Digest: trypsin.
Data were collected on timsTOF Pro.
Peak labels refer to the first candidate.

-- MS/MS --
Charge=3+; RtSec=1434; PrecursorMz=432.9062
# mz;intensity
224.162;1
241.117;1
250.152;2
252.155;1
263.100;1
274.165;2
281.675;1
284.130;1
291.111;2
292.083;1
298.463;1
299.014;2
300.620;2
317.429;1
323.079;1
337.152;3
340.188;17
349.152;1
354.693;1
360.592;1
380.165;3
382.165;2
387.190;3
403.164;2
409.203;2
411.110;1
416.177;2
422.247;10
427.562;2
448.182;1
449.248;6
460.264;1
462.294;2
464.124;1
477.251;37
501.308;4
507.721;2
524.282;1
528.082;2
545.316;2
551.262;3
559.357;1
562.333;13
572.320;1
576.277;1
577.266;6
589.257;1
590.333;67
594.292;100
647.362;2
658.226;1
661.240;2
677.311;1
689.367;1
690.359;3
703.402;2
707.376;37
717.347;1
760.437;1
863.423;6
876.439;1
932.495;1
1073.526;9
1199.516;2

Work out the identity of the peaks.
y5 594.292 | b5 590.333 | b4 477.251 | y6 707.376 | internal PEI 340.188 | y3 422.247 | y5-NH3 577.266 | y6-NH3 690.359 | y5-H2O 576.277 | b5-H2O 572.320 | y8-NH3 932.495 | internal GDFQ 448.182 | b7 760.437 | y6-H2O 689.367

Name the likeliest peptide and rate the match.
1) LHPEILGDFQK (99%)